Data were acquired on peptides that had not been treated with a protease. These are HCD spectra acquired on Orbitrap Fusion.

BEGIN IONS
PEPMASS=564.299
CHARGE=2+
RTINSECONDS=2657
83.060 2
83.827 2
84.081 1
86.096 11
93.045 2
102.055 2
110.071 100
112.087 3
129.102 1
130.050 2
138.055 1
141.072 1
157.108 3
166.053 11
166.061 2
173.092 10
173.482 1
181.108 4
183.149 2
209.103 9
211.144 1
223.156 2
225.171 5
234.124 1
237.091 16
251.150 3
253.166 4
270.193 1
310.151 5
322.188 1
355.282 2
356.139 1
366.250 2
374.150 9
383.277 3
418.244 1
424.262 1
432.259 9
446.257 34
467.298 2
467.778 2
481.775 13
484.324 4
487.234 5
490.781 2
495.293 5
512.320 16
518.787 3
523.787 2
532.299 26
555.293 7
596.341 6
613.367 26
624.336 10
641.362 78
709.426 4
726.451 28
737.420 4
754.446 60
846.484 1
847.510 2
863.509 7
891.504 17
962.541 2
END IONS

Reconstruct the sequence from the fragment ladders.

Precursor m/z 564.299, charge 2+, neutral mass 1126.583 Da.

y ions, from the C-terminus, starting at water plus a proton (19.018):
y1 166.053: +147.035 = M(+15.99)
y2 237.091: +71.038 = A
y3 374.150: +137.059 = H
y4 487.234: +113.084 = L/I
Remainder from the last y ion to MH+: 640.36 = residues not identified by this step

The b ions, taken from the N-terminus, build up from a proton (1.007):
b2 270.193: +269.186 = tentatively L/I + R, order unknown
b3 383.277: +113.084 = L/I
b4 512.320: +129.043 = E
b5 641.362: +129.042 = E
b6 754.446: +113.084 = L/I
b7 891.504: +137.058 = H
b8 962.541: +71.037 = A
Remainder from the last b ion to MH+ minus water: 147.04 = M(+15.99)

That gives [269.186]LEELHAM(ox); these steps do not settle the rest. L is written for L/I.

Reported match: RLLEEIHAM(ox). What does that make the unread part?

The gap of 269.186 is RL, calculated 269.185.
The peptide's calculated mass is 1126.580 Da.

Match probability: 99%
Ion assignments:
ion	m/z
y1	166.053
y2	237.091
y3	374.150
y4	487.234
b2	270.193
b3	383.277
b4	512.320
b5	641.362
b6	754.446
b7	891.504
b7 2+	446.257
b8	962.541
b8 2+	481.775
y2-CH4SO	173.092
y3-CH4SO	310.151
y3-H2O	356.139
b2-NH3	253.166
b3-NH3	366.250
b4-NH3	495.293
b5-NH3	624.336
b6-NH3	737.420
a3	355.282
a4	484.324
a5	613.367
a6	726.451
a7	863.509
precursor-CH4SO 2+	532.299
precursor-H2O 2+	555.293
internal HA-CO	181.108
internal HA	209.103
internal IH-CO	223.156
internal IH	251.150
internal IHA	322.188
L/I immonium	86.096
E immonium	102.055
H immonium	110.071
R-NH3 immonium	112.087